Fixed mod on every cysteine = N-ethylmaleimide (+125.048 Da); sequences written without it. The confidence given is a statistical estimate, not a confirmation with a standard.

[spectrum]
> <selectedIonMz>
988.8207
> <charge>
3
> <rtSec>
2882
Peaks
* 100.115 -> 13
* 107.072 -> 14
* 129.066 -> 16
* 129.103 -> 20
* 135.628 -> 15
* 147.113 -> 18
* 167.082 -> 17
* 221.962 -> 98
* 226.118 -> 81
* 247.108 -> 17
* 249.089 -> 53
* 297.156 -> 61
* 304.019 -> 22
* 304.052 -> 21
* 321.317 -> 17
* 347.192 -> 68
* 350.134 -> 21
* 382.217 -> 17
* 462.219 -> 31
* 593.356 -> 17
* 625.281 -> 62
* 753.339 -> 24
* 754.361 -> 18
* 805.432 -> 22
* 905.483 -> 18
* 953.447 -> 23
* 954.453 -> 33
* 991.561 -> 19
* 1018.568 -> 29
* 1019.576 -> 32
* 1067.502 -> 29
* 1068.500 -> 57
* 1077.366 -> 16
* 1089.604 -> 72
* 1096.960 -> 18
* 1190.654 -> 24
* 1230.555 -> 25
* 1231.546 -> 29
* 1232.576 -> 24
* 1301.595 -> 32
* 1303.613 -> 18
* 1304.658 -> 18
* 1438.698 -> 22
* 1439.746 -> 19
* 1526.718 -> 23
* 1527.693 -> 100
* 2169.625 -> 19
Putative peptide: GAPRPLPDTLATM[Oxidation]TPQAYNSIQYDAEK (prob. 0.99)
PTMs: oxidation on M13
Backbone bonds with an ion: 17 of 26
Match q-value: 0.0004
Observed mass: 2963.440 Da
Peak assignments: y1+ at 147.113, y3+ at 347.192, y4+ at 462.219, y5+ at 625.281, y6+ at 753.339, y8+ at 953.447, y9+ at 1067.502, y10+ at 1230.555, y11+ at 1301.595, y13+ at 1526.718, b2+ at 129.066, b3+ at 226.118, b4+ at 382.217, b9+ at 905.483, b10+ at 1018.568, b11+ at 1089.604, b12+ at 1190.654, y1-H2O+ at 129.103, internal TM[Oxidation] at 249.089, internal PQA at 297.156, internal YDA at 350.134, b10+ iso1 at 1019.576

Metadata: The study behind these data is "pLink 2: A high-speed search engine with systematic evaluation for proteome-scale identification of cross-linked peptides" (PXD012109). The sample derives from Escherichia coli. Recorded for this sample: material: periplasmic proteins; medium: M9 medium; mixed: unlabeled and 15N-labeled cells; fraction: 7. Digestion protease: trypsin. Fragmentation by HCD; spectra measured on Q Exactive.